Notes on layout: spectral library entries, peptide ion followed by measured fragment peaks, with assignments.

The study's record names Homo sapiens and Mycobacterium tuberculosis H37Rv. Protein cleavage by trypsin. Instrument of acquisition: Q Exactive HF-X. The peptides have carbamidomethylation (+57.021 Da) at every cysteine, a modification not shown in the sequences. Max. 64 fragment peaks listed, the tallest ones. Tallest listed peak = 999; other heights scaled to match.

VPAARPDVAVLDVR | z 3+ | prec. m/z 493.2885
102.055 66
105.066 109
110.071 48
120.081 124
129.066 70
129.102 104
136.076 46
141.102 48
147.113 107
156.077 105
157.097 91
159.092 76
169.097 50
169.133 50 a2
175.119 57 y1
181.061 43
185.092 145
185.165 188
197.129 231 b2
213.160 75
215.139 999
216.098 101
225.123 70
226.155 34
227.114 41
243.134 115
244.165 199
274.187 548 y2
286.155 37
304.660 104
314.150 49
323.208 50
332.160 66
341.218 717
354.196 41 b7++
372.208 935
389.714 94
403.197 123
412.253 110
460.264 98 y13+++
484.253 57
500.251 124
502.297 34 y4
559.323 142
584.321 39
601.367 47 y5
605.848 82 y11++
608.316 35
641.366 286 y12++
646.356 270
656.342 40
660.374 34
672.403 45 y6
689.893 245 y13++
707.386 40 b7
725.393 36
743.408 651
770.399 73
775.397 150
778.423 102
877.486 56 b9
888.483 44
1008.547 87
1105.599 105
Conf.: 99%

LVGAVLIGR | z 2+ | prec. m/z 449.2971
110.071 80
113.761 47
119.535 43
120.081 158
122.873 41
129.102 91 internal VG-CO
130.086 40
133.645 37
136.075 44
139.740 39
143.118 96
147.113 78
157.097 48 internal VG
160.079 74
167.055 52
168.055 37
169.053 51
172.773 51
175.119 141 y1
185.165 583 a2
187.144 77
188.560 35
193.528 39
199.180 63
201.123 79
213.160 118 b2
224.007 45
228.134 122 internal VGA
253.660 36
254.690 36
270.181 79 b3
313.224 48 a4
322.187 65
341.219 100 b4
345.224 71 y3
361.026 243
363.024 284
416.992 46
458.308 146 y4
557.377 101 y5
665.322 69
683.316 62
685.436 999 y7
784.502 124 y8
789.585 48
801.367 51
818.741 42
Conf.: 99%

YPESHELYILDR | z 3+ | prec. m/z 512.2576
101.071 131
102.055 90 Imm-E
110.072 203 Imm-H
120.081 186
129.102 144
133.061 112
136.075 999 Imm-Y
143.117 54
147.044 60
147.113 107
158.092 62 y1-NH3
166.665 52
175.119 325 y1
183.149 53
185.165 69
187.107 59
197.128 70
199.108 51
199.180 259
211.144 80
216.044 52
217.137 80
227.175 170
231.098 69
233.092 63
244.165 53
251.102 488
279.096 74
284.196 155
290.622 59
303.442 59
313.666 77
324.227 74
347.163 69
369.286 67
384.145 64
388.230 148
397.194 66
400.717 73
403.230 118 y3
416.285 70
443.202 77
501.314 72
516.315 109 y4
547.328 84
581.215 62
588.294 61
588.344 294
618.364 224
624.315 61
626.323 456
679.376 172 y5
686.348 128 y11++
717.389 116
728.414 53
729.399 97
745.389 57
746.422 197
767.279 139
792.457 127 y6
796.365 84
796.438 71
856.385 81 b7
921.502 98 y7
Conf.: 99%

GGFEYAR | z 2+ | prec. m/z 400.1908
100.764 14
102.055 21 Imm-E
103.055 19
110.072 64
112.087 18 Imm-R-NH3
115.050 46 b2
115.087 18
120.081 999 Imm-F
129.066 13
129.102 62
130.086 36
133.061 13
136.076 64 Imm-Y
143.118 19
144.081 22
147.113 49
156.077 40
158.093 20 y1-NH3
171.113 18
173.129 28
175.119 158 y1
177.102 89
185.165 24
196.931 13
197.129 18
199.181 20
201.124 20
204.700 12
217.098 29
218.136 14
226.119 20
229.130 42 y2-NH3
235.107 30 internal YA
241.266 12
245.077 16
246.156 48 y2
247.109 12
249.124 49 internal FE-CO
261.156 32
262.118 31 b3
263.103 30
265.119 12
277.119 47 internal FE
279.930 13
285.793 12
286.163 21
288.204 20
303.424 15
343.168 21 y5++
346.141 13
370.671 23
391.184 15 precursor-H2O++
408.225 17
409.219 289 y3
418.203 16
507.423 13
517.273 18
520.251 70 y4-H2O
537.267 27
538.262 378 y4
582.678 12
652.295 73
685.331 63 y5
761.998 13
Conf.: 99%